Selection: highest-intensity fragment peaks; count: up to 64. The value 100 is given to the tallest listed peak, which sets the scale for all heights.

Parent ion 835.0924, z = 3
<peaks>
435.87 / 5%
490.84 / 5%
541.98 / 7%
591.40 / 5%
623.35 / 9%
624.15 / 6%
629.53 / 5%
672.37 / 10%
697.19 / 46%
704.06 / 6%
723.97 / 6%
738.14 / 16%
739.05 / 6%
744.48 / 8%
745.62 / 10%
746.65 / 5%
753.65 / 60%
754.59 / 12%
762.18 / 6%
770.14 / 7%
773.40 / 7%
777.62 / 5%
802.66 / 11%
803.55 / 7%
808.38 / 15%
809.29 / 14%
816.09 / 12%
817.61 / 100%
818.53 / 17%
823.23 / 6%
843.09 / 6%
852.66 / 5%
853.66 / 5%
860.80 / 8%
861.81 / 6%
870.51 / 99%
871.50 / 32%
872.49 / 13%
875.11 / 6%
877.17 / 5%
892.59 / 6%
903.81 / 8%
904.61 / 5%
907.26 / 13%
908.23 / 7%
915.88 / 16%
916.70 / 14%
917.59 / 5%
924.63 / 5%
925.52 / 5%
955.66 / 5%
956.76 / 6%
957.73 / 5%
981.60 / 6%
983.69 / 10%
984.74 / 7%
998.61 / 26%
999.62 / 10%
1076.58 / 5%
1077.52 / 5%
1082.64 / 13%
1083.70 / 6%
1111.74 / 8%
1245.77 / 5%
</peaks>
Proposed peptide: AREPMQQAAVYFIQPTPESIAR, 90%
Modifications: none
Monoisotopic mass: 2502.2689 Da
Organism: Chlamydomonas reinhardtii
Precursor neutral mass: 2502.255 Da
Order not fixed by the main ion series: A1-A9, P17-R22
Peaks accounted for:
623.35 b11(2+)
672.37 y6
697.19 b12(2+)
753.65 b13(2+)
773.40 y7
817.61 b14(2+)
870.51 y8
871.50 y8 isotope
981.60 y9-NH3
983.69 b9
984.74 b9 isotope
998.61 y9
999.62 y9 isotope
1082.64 b10
1083.70 b10 isotope
1111.74 y10
1245.77 b11

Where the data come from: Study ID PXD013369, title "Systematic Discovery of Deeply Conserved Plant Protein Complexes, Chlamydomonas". The sample was obtained from Chlamydomonas reinhardtii. Sample details: run type: fraction series; strain: UTEX 2337 (cell wall-less); material: whole cells; extract: nuclear extract (CelLytic PN kit); method: size exclusion fractionation (BioSep-SEC-s4000), Orbitrap Fusion; fraction: 34. For digestion, trypsin was used. Low-resolution MS/MS; allow 0.5 m/z on fragment masses.